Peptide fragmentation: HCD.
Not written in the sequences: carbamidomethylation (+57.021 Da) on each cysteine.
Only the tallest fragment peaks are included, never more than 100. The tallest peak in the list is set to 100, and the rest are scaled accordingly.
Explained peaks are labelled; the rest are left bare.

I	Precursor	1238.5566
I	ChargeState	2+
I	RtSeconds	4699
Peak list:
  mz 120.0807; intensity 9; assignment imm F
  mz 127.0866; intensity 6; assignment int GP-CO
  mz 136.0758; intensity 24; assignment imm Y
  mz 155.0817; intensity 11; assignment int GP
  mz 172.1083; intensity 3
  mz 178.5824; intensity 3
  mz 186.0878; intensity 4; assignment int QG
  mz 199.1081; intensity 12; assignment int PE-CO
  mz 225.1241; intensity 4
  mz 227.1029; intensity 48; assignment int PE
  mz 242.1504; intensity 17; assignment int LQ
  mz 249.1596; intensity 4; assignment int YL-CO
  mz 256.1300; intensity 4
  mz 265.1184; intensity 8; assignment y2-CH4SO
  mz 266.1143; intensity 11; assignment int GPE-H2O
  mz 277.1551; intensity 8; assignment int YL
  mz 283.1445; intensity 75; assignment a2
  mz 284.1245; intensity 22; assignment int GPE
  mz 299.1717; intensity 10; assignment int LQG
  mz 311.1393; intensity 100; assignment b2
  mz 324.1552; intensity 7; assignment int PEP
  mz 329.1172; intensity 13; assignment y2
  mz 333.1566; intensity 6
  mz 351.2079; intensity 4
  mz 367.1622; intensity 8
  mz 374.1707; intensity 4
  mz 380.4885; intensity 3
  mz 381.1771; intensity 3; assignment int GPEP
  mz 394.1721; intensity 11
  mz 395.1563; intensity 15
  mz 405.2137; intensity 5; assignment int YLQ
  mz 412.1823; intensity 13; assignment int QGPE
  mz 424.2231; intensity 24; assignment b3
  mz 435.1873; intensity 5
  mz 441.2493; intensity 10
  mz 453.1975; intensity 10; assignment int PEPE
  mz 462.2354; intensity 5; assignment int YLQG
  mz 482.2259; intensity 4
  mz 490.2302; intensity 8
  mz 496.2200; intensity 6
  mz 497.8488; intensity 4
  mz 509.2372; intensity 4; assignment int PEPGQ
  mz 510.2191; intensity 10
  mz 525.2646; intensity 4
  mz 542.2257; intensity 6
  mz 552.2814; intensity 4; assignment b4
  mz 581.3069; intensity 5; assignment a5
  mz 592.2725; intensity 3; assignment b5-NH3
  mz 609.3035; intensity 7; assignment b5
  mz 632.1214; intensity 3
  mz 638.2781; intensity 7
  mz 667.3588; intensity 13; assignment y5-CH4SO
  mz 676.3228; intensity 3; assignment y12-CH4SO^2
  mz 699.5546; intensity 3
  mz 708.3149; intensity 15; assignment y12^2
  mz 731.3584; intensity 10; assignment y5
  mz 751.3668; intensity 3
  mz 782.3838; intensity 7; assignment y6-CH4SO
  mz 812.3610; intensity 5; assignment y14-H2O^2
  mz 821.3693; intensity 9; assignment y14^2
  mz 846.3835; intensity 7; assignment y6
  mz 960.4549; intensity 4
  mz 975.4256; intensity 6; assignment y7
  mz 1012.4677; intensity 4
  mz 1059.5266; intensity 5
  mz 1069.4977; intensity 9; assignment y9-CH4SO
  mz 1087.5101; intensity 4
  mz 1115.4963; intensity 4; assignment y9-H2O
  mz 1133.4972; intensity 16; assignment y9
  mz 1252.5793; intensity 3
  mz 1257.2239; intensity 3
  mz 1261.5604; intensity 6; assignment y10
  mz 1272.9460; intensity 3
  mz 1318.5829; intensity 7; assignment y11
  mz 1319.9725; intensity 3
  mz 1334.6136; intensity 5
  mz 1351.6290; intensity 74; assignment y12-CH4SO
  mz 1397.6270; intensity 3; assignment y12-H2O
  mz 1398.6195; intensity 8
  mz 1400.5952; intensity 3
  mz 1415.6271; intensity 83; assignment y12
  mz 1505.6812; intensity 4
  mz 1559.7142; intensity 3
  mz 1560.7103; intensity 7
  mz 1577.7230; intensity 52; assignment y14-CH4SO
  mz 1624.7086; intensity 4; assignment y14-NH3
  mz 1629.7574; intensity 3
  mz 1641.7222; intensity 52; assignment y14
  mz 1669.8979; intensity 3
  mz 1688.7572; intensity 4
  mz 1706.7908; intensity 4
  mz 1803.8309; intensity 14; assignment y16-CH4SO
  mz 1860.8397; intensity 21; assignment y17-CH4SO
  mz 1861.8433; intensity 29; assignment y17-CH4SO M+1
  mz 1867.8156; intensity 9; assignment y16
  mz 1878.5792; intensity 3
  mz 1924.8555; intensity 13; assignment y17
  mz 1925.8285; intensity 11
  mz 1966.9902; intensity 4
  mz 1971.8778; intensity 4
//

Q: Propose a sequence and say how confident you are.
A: FYLQGPEPEPGQGTEDRFVM(ox)Y
How sure: 0.99

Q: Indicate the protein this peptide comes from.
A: Laminin subunit alpha-5 (LAMA5, O15230), residues 2764 to 2784.

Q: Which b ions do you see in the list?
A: b2, b3, b4 and b5.

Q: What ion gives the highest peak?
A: It is b2 at m/z 311.1393: the first 2 residues (FY), charge 1+.